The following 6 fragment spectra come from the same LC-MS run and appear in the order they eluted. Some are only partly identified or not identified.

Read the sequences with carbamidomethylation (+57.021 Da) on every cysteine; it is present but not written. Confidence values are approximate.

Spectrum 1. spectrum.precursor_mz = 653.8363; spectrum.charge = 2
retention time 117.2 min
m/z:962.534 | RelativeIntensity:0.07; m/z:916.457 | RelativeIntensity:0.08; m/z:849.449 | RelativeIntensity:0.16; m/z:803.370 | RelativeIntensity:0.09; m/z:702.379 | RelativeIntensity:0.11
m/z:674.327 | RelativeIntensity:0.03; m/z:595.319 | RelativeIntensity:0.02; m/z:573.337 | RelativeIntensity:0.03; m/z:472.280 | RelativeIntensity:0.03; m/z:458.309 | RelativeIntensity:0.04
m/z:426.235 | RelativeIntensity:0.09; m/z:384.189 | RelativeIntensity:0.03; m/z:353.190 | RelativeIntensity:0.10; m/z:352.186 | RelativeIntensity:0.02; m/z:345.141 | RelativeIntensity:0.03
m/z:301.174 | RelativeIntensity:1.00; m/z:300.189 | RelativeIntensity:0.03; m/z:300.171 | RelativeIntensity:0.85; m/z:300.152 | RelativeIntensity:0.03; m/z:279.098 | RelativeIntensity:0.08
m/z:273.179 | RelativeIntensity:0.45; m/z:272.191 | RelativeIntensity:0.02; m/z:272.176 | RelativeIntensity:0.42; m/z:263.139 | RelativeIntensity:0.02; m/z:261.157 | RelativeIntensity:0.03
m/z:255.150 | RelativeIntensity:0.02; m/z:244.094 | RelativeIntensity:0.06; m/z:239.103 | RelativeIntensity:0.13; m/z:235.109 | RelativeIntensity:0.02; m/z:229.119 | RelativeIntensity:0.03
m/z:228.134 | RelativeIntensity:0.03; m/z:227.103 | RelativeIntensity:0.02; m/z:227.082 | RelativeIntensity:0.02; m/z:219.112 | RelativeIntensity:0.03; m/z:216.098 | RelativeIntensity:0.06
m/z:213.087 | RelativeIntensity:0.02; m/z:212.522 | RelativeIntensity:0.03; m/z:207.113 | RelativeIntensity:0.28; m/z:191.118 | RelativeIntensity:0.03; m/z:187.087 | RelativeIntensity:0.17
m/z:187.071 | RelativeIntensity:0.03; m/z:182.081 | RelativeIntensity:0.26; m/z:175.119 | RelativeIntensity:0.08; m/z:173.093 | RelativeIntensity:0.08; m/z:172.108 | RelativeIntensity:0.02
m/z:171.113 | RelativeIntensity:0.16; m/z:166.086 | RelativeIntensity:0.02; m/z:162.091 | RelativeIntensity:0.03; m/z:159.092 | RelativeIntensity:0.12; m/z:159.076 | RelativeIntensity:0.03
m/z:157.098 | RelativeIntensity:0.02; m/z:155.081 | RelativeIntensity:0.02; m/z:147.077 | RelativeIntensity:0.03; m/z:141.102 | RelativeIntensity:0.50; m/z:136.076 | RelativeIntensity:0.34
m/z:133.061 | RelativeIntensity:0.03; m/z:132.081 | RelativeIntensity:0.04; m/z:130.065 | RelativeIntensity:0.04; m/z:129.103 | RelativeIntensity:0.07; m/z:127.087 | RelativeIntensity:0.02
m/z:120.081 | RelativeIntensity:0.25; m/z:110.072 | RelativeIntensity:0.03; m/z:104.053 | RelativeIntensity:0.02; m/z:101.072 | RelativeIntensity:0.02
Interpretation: TGGELFEDIVAR
Posterior probability: 90%
Other contenders: n/a
Peaks accounted for: 120.081 -> imm F, 849.449 -> y7, 702.379 -> y6, 175.119 -> y1, 962.534 -> y8, 216.098 -> b3, 458.309 -> y4, 573.337 -> y5, 345.141 -> b4, 159.076 -> b2

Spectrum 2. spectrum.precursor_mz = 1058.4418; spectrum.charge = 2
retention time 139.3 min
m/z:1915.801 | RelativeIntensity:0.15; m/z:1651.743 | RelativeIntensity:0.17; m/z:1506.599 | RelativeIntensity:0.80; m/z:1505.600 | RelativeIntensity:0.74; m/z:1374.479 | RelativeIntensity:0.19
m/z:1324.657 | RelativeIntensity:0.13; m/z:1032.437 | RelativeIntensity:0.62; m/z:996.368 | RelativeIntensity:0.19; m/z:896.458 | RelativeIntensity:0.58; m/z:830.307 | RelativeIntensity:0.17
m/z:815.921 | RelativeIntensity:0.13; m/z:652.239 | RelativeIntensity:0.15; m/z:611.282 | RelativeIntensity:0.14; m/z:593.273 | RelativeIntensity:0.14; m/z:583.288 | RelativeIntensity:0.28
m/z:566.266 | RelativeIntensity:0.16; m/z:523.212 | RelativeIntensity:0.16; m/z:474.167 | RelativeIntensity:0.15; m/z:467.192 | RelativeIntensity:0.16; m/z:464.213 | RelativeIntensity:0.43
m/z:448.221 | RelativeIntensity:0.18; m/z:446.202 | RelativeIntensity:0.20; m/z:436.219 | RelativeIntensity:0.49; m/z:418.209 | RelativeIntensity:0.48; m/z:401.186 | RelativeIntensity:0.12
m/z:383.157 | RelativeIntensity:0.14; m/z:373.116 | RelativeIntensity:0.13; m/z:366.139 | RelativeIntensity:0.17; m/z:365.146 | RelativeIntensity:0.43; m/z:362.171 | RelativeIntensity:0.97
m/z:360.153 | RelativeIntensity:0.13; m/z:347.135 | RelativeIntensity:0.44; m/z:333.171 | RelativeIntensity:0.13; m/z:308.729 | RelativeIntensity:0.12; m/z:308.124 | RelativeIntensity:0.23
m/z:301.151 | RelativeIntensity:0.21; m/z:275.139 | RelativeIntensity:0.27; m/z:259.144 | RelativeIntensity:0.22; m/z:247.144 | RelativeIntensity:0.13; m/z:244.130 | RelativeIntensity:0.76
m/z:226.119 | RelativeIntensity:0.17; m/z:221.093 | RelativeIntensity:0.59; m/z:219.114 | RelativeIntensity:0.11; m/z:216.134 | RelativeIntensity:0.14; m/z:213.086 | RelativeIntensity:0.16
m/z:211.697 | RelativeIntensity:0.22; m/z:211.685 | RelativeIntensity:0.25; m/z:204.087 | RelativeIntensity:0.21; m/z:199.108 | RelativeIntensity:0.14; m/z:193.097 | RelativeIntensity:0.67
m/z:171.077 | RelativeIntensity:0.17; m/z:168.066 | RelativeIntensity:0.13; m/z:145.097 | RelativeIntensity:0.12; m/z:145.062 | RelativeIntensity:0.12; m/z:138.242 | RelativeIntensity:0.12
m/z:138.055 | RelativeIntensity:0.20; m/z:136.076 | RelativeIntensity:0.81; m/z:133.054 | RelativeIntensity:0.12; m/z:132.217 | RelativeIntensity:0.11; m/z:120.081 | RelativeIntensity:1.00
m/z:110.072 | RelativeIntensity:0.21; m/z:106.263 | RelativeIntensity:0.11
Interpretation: GYSGVFPDCTPCHQCFAL
Posterior probability: 90%
Other contenders: n/a
Peaks accounted for: 120.081 -> imm F, 136.076 -> imm Y, 1506.599 -> y12 isotope, 244.130 -> SGV internal, 1505.600 -> y12, 193.097 -> a2, 1032.437 -> y8, 221.093 -> b2, 436.219 -> a5, 347.135 -> b4-18, 464.213 -> b5, 365.146 -> b4, 583.288 -> a6, 308.124 -> b3, 110.072 -> imm H, 446.202 -> b5-18, 830.307 -> PCHQCF internal, 226.119 -> SGV-18 internal, 523.212 -> PCHQ internal, 474.167 -> PDCT internal, 611.282 -> b6, 593.273 -> b6-18, 360.153 -> FPD internal, 373.116 -> PDC internal

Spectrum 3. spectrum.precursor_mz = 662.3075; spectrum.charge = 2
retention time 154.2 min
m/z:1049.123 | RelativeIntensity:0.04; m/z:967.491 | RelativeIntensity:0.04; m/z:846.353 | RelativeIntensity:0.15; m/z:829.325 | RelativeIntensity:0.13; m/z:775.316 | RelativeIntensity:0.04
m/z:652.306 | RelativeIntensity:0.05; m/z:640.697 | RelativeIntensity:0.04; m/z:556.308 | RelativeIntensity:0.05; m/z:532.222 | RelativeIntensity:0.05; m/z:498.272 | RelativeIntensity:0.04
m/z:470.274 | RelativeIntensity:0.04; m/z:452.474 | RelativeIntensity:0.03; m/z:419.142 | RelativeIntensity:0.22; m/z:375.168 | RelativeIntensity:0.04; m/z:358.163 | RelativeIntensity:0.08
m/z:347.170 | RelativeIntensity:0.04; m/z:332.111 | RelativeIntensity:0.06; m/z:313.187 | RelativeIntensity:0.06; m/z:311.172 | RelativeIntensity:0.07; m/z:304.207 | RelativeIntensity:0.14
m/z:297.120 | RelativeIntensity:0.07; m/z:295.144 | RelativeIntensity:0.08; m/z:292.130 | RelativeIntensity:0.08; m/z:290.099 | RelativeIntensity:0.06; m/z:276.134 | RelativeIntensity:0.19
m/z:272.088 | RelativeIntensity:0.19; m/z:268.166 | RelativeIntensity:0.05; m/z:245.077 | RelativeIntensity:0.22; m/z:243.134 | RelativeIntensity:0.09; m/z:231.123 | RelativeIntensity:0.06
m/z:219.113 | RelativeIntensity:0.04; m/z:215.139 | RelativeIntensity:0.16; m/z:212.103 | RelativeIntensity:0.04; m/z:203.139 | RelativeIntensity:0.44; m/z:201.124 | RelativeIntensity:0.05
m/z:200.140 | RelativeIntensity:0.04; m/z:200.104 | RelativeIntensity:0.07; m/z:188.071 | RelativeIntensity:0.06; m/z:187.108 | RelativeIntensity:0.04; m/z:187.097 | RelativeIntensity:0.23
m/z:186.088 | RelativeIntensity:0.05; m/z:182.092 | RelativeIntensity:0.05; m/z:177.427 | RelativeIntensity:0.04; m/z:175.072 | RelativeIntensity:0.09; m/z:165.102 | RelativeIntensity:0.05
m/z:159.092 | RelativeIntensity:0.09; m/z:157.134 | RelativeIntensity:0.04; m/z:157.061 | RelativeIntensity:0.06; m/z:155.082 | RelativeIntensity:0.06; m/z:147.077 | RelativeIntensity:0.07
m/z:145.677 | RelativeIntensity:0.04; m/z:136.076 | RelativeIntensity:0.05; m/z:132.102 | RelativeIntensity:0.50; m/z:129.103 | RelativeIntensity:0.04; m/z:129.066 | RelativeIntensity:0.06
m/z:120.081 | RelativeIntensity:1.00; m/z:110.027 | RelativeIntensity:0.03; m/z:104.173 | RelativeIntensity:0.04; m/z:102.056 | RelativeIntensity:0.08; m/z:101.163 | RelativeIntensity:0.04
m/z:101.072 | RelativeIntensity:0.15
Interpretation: SSDEIENAFQAL
Posterior probability: 99%
Other contenders: n/a
Peaks accounted for: 120.081 -> imm F, 132.102 -> y1, 203.139 -> y2, 419.142 -> b4, 245.077 -> DE internal, 272.088 -> b3-18, 276.134 -> FQ internal, 215.139 -> EI-28 internal, 101.072 -> imm Q, 846.353 -> b8, 829.325 -> b8-17, 175.072 -> b2, 243.134 -> EI internal, 102.056 -> imm E, 358.163 -> DEI internal, 147.077 -> a2, 200.104 -> QA internal, 313.187 -> y3-18, 332.111 -> SDE internal, 157.061 -> b2-18, 290.099 -> b3, 186.088 -> NA internal, 532.222 -> b5, 347.170 -> AFQ internal, 775.316 -> b7, 219.113 -> AF internal

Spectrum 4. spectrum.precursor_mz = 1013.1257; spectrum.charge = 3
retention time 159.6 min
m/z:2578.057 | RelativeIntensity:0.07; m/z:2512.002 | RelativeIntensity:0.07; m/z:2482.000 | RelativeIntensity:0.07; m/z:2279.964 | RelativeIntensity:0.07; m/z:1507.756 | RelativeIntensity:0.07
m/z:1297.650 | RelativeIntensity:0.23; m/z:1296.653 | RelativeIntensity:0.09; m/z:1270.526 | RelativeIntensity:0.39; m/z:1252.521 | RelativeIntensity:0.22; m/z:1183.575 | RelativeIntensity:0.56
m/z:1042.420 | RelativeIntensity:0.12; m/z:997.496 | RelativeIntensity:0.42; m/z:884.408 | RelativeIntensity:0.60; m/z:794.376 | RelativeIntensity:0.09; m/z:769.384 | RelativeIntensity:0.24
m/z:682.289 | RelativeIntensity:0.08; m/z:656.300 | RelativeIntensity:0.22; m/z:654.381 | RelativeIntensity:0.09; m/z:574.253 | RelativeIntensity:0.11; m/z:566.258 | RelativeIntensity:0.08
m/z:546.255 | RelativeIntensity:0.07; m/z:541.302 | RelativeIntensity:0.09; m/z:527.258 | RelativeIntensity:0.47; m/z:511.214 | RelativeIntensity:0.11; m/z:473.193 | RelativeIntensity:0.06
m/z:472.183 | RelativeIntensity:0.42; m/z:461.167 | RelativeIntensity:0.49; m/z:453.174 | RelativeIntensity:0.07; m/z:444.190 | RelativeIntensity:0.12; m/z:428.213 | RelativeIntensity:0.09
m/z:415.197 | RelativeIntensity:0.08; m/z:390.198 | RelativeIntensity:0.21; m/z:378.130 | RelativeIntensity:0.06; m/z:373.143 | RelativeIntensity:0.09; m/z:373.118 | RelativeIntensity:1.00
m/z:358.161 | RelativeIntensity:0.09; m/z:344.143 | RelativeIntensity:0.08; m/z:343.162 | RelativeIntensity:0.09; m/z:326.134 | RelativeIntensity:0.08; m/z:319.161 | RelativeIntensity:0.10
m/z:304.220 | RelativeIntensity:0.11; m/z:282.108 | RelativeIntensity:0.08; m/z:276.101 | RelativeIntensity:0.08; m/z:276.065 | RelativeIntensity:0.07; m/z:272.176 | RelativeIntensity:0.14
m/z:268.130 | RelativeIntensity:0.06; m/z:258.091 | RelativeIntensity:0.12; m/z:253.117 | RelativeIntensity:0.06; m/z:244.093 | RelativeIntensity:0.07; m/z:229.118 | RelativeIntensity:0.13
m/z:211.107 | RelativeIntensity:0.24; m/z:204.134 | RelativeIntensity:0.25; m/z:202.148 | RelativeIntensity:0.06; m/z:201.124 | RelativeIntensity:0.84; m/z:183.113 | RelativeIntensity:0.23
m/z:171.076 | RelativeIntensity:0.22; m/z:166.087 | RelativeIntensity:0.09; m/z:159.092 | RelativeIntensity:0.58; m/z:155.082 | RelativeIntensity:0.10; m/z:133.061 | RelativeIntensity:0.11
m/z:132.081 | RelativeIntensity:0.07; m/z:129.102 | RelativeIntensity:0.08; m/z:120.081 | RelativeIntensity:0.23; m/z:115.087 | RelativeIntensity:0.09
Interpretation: EVDQGFDDHNLPCDVIWLDIEHADGK
Posterior probability: 99%
Other contenders: n/a
Peaks accounted for: 373.118 -> PCD internal, 201.124 -> a2, 884.408 -> y8, 159.092 -> imm W, 1183.575 -> y10, 527.258 -> y5, 997.496 -> y9, 472.183 -> PCDV internal, 1270.526 -> b11, 204.134 -> y2, 211.107 -> b2-18, 769.384 -> y7, 120.081 -> imm F, 656.300 -> y6, 1252.521 -> b11-18, 390.198 -> y4, 229.118 -> b2, 258.091 -> PC internal, 511.214 -> b5-18, 319.161 -> y3, 1296.653 -> y11, 343.162 -> VDQ internal, 358.161 -> DIE internal, 129.102 -> y1-18, 326.134 -> b3-18, 344.143 -> b3, 415.197 -> WLD internal, 453.174 -> EHAD internal, 244.093 -> DQ internal, 276.065 -> CD internal, 378.130 -> FDD internal

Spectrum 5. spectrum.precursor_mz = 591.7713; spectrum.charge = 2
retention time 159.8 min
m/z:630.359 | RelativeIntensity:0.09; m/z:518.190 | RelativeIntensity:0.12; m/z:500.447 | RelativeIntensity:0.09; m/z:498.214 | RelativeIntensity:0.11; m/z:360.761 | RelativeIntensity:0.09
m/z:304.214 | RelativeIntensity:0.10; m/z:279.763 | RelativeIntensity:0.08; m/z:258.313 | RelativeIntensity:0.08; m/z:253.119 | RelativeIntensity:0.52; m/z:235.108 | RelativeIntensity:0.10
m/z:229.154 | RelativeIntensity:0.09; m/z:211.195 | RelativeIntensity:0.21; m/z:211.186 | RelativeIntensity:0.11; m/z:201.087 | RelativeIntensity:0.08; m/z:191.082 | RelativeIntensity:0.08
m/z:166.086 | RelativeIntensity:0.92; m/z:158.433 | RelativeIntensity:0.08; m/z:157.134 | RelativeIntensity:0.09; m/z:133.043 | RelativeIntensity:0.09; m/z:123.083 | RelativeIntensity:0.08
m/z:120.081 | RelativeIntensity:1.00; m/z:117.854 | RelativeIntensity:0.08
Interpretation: AECLEDLVSF
Posterior probability: 60%
Other contenders: n/a
Peaks accounted for: 120.081 -> imm F, 166.086 -> y1, 253.119 -> y2, 518.190 -> CLED internal, 235.108 -> y2-18, 133.043 -> imm C(cam), 201.087 -> b2

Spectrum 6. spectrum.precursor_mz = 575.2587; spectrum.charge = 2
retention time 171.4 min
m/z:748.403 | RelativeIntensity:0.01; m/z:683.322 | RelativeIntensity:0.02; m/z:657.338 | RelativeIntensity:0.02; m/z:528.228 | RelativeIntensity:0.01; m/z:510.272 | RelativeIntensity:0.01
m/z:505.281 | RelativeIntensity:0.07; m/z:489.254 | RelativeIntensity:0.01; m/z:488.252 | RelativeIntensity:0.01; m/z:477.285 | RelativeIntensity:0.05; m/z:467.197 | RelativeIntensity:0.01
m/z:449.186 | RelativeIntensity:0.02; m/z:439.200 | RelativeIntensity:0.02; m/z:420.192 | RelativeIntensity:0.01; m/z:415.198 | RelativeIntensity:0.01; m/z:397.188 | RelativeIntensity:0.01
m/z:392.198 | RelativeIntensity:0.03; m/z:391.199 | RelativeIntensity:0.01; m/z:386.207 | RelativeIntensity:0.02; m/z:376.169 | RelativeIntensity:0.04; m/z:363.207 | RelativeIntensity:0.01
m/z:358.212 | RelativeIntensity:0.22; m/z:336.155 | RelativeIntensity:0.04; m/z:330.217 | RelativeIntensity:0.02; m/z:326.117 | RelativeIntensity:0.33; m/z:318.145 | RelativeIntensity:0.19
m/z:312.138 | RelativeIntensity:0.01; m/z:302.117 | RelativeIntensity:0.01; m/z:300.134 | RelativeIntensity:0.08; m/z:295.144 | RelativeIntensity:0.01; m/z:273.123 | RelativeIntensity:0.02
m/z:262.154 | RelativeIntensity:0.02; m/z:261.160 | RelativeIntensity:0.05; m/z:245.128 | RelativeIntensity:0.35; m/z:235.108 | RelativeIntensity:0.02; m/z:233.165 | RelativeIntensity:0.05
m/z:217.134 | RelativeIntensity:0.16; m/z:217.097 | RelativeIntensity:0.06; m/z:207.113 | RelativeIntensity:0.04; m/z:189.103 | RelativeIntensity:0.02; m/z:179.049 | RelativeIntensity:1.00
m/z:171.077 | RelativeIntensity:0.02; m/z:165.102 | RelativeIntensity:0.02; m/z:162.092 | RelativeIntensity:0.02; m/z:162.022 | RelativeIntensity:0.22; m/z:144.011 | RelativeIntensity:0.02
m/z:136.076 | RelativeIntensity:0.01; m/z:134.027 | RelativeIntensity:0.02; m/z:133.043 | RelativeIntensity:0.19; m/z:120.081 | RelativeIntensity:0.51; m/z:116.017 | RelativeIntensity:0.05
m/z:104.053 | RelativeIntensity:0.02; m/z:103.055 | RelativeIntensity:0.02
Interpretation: FSTMPFLFC
Posterior probability: 99%
Other contenders: n/a
Peaks accounted for: 179.049 -> y1, 120.081 -> imm F, 245.128 -> PF internal, 326.117 -> y2, 358.212 -> PFL internal, 133.043 -> imm C(cam), 318.145 -> b3-18, 217.134 -> PF-28 internal, 505.281 -> PFLF internal, 217.097 -> b2-18, 261.160 -> FL internal, 233.165 -> FL-28 internal, 336.155 -> b3, 207.113 -> a2, 376.169 -> MPF internal, 235.108 -> b2, 439.200 -> y3, 683.322 -> y5, 104.053 -> imm M, 449.186 -> b4-18, 489.254 -> MPFL internal, 467.197 -> b4

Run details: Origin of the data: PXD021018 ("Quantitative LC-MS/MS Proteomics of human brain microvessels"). The material is from Homo sapiens. Label-free quantitative proteomics of microvessels isolated from human brain samples to measure drug-metabolizing enzymes, transporters and other proteins for use in physiologically based pharmacokinetic models. The samples are individual donor brains. Sample conditions: material: brain microvessels; extract: tryptic peptides (FASP). The protease here was trypsin. Run on Q Exactive HF, fragmented with HCD.